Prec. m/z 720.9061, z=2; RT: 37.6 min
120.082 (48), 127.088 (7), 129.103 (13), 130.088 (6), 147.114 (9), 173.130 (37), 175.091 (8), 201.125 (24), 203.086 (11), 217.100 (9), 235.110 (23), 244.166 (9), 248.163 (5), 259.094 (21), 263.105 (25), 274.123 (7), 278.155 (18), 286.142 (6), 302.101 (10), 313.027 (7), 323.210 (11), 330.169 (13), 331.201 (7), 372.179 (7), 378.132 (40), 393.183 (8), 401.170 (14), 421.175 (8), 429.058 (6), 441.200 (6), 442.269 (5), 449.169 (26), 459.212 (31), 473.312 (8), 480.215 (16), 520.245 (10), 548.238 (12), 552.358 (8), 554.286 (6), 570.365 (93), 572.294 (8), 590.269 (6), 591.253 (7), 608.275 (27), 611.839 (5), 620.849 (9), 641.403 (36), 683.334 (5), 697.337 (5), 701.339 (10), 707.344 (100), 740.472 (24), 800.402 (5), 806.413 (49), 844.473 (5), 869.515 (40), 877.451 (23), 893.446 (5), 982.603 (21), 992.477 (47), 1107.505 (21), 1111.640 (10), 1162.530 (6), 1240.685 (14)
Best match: SIEEIEVAPPKTK - 0.99
Mods: none
Elemental formula: C64H109N15O22
Mass error: +7.3 ppm
Share of listed intensity explained: 41%
Source protein: All-trans-retinol dehydrogenase [NAD(+)] ADH7 (ADH7, P40394)
Protein's organism: Homo sapiens
Residues whose order the peaks leave open: S1-I2, P10-K11
Fragment assignments: [(147.114, "y1"), (248.163, "y2"), (473.312, "y4"), (570.365, "y5"), (641.403, "y6"), (740.472, "y7"), (869.515, "y8"), (982.603, "y9"), (1111.640, "y10"), (1240.685, "y11"), (620.849, "y11^2"), (201.125, "b2"), (330.169, "b3"), (459.212, "b4"), (572.294, "b5"), (701.339, "b6"), (800.402, "b7"), (129.103, "y1-18"), (130.088, "y1-17"), (552.358, "y5-18"), (611.839, "y11-18^2"), (441.200, "b4-18"), (554.286, "b5-18"), (683.334, "b6-18"), (173.130, "a2"), (323.210, "int(PPK)"), (372.179, "int(IEE)")]

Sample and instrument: Material from Homo sapiens was analysed. MS2 fragmentation method: HCD.